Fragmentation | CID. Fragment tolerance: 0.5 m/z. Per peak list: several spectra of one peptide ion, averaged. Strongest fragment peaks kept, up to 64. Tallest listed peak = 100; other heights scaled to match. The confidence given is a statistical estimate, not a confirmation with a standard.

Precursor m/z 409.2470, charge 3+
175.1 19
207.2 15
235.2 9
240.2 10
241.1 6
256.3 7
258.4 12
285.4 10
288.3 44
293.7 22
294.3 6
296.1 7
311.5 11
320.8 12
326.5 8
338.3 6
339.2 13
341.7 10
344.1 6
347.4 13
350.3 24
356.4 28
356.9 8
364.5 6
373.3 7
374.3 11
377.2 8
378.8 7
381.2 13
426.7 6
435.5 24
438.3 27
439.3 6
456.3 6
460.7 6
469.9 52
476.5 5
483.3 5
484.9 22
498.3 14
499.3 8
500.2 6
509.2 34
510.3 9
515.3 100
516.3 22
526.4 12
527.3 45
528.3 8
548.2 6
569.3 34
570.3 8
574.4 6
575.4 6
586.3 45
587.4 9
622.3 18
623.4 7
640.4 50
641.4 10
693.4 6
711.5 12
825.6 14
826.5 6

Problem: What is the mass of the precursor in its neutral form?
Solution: Taking the proton mass 1.00728 off the m/z and then multiplying by 3 gives 1224.719 Da.

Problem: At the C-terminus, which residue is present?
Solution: R = arginine.

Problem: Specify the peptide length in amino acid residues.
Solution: It has 11 residues.

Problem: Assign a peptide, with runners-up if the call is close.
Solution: EQVVALANLLR
ID confidence: 99%

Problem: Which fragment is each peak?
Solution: 175.1 y1+, 288.3 y2+, 515.3 y4+, 586.3 y5+, 293.7 y5++, 350.3 y6++, 435.5 y8++, 484.9 y9++, 456.3 b4+, 527.3 b5+, 640.4 b6+, 320.8 b6++, 711.5 b7+, 356.4 b7++, 825.6 b8+, 469.9 b9++, 526.4 b10++, 498.3 y4-NH3+, 240.2 b2-H2O+, 339.2 b3-H2O+, 438.3 b4-H2O+, 693.4 b7-H2O+, 347.4 b7-H2O++, 516.3 y4+ isotope, 528.3 b5+ isotope, 587.4 y5+ isotope, 641.4 b6+ isotope, 826.5 b8+ isotope

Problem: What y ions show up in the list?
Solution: y1, y2, y4, y5, y6, y8 and y9.

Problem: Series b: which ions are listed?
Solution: b4, b5, b6, b7, b8, b9 and b10.

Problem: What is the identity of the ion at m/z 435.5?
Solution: That's y8++ at m/z 435.5, in other words the last 8 residues (VALANLLR), charge 2+.

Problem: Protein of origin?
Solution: Enterobactin synthase component F (entF, P11454), residues 488 to 498.